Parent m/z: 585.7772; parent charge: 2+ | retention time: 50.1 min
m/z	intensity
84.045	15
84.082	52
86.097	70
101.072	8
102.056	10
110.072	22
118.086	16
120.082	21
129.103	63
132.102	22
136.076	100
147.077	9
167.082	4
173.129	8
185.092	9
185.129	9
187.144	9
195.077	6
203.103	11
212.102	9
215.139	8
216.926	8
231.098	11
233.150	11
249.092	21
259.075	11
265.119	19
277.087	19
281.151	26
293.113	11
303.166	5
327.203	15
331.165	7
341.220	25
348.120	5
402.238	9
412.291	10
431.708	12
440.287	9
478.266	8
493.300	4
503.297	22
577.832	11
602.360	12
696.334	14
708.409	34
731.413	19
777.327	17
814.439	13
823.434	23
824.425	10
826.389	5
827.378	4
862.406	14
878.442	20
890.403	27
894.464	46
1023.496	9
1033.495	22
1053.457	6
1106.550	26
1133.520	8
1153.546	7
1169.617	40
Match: M(ox)EADARSIYV
Confidence in the match: 99%
Modifications: oxidation on M1
Molecular formula: C49H79N13O18S
Calculated monoisotopic mass: 1169.5387 Da
Intensity explained: 41%
Protein match: Polyadenylate-binding protein 2 (PABPN1, Q86U42)
Species: Homo sapiens
Neutral mass: 1169.540 Da
Residues whose order the peaks leave open: A5-S7
Fragment ions:
  136.076 imm. Y
  86.097 imm. L/I
  894.464 y8
  708.409 y6
  890.403 b8
  281.151 y2
  823.434 y7
  249.092 a2
  277.087 b2
  777.327 b7
  118.086 y1
  84.045 imm. E-H2O
  862.406 a8
  259.075 b2-H2O
  102.056 imm. E
  1023.496 y9
  1053.457 b9
  348.120 b3

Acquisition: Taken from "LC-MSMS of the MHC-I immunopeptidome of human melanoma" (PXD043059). The sample comes from Homo sapiens. The sample: extract: MHC class I immunoprecipitated peptides. Measurement was carried out with no protease digestion. Data were collected on orbitrap.